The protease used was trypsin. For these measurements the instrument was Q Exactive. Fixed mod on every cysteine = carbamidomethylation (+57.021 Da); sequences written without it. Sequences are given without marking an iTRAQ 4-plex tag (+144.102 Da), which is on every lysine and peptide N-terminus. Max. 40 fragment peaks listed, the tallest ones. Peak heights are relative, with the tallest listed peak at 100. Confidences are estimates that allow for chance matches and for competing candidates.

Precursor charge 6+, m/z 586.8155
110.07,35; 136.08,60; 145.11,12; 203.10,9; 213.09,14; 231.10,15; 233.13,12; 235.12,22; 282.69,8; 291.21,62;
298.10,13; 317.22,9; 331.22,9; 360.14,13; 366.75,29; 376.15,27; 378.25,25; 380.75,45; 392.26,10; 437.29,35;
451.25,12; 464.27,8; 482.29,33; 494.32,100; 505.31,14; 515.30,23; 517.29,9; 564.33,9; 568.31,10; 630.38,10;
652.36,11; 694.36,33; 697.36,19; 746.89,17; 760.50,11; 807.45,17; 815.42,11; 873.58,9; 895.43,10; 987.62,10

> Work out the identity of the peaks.
291.21 y1 +K, 505.31 y3 +VD, 482.29 y6^2+ +KAD, 568.31 y8^2+ +GD, 697.36 y10^2+ +EE, 746.89 y11^2+ +V, 815.42 y12^2+ +H, 895.43 y13^2+ +C, 282.69 b2^2+ +KF, 331.22 b3^2+ +P, 760.50 b4 +V, 380.75 b4^2+, 873.58 b5 +L, 437.29 b5^2+, 987.62 b6 +N, 494.32 b6^2+, 203.10 int TE-CO, 213.09 int TE-H2O, 231.10 int TE, 298.10 int CH, 360.14 int TEE, 110.07 immonium H, 145.11 tag ion

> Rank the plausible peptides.
KFPVLNPATEEVICHVEEGDKADVDK
Confidence: firm
Competing matches: nothing close

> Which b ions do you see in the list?
b2, b3, b4, b5 and b6.

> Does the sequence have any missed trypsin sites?
Cleavage did not occur after K1 and K21; the total is 2.

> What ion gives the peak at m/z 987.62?
The signal at m/z 987.62 corresponds to b6, namely the first 6 residues (KFPVLN), charge 1+.